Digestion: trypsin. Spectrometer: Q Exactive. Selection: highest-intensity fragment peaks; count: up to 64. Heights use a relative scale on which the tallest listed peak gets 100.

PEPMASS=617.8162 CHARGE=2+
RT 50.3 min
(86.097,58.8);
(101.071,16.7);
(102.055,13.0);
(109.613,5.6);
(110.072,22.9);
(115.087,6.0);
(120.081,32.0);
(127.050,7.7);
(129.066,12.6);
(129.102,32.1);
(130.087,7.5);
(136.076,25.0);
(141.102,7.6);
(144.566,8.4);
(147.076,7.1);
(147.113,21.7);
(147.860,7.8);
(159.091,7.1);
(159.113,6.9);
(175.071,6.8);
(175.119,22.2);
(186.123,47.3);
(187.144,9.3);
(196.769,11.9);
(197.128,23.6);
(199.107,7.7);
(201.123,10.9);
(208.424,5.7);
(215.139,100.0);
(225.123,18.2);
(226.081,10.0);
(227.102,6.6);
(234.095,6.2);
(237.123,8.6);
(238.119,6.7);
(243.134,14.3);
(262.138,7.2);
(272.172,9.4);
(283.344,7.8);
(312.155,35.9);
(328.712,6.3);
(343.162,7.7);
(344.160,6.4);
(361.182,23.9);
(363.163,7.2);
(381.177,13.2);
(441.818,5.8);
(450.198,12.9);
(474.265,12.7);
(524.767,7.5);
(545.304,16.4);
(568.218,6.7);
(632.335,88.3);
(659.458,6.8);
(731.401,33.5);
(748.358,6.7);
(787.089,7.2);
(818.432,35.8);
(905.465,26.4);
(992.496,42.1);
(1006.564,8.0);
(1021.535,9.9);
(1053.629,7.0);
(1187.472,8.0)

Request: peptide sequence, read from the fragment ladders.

With m/z 617.8162 and charge 2+, the precursor has a neutral mass of 1233.618 Da.

Take water plus a proton (19.018) as the start and read the y series from the C-terminus:
y1 175.119: +156.101 = R
y ion 361.182: +186.063 = a gap consistent with W, or A + D, or E + G
y ion 474.265: +113.083 = L/I
y ion 545.304: +71.039 = A
y ion 632.335: +87.031 = S
y ion 731.401: +99.066 = V
y ion 818.432: +87.031 = S
y ion 905.465: +87.033 = S
y ion 992.496: +87.031 = S
Delta (MH+ - last y): 242.13 = a gap consistent with E + L/I, or K + N

These singly charged ions give only part of the sequence: [242.13 Da]SSSVSAL[186.063 Da]R. Read L as L or I.

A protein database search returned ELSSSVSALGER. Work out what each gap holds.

242.13: EL, 242.127 by calculation
186.063: GE, 186.064 by calculation
Total: 1233.620 Da calculated, 1233.618 Da from the precursor.

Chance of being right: 0.99
Annotation: 86.097 imm. L/I; 102.055 a1; 147.076 int SS-CO; 175.071 int SS; 175.119 y1; 201.123 int LS; 215.139 a2; 225.123 b2-H2O; 243.134 b2; 312.155 b3-H2O; 361.182 y3; 474.265 y4; 545.304 y5; 632.335 y6; 731.401 y7; 818.432 y8; 905.465 y9; 992.496 y10